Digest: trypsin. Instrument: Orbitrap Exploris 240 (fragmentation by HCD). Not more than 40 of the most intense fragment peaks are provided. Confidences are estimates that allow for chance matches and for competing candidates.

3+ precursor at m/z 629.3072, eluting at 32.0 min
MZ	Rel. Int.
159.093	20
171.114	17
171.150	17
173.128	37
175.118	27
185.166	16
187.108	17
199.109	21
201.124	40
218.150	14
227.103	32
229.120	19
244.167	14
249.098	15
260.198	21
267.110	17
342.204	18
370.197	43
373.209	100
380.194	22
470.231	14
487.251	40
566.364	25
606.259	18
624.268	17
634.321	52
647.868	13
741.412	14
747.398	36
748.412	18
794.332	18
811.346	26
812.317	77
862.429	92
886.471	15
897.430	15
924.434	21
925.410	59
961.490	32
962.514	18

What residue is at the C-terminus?
Lysine, symbol K.

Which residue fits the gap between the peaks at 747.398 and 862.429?
The spacing of 115.031 matches aspartate (D), whose residue mass is 115.027.

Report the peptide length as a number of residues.
Residue count: 16.

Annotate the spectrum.
171.114 GL internal
187.108 y3²⁺
199.109 PE-CO internal
201.124 DL-CO internal
227.103 PE internal
229.120 DL internal
249.098 b2-H2O
267.110 b2
373.209 y3
380.194 b3
470.231 y4-NH3
487.251 y4
606.259 b5-H2O
624.268 b5
634.321 y5
747.398 y6
812.317 b7
862.429 y7
925.410 b8
961.490 y8

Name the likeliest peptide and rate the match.
  EHLQ(+0.98)DMGLVDLFNPEK [high]

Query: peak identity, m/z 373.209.
At m/z 373.209 the ion is y3, which denotes the last 3 residues (PEK), charge 1+.

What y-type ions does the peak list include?
y3, y4, y5, y6, y7 and y8.

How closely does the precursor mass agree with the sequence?
Computed m/z 629.3049, giving +3.7 ppm error.

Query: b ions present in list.
b2, b3, b5, b7 and b8.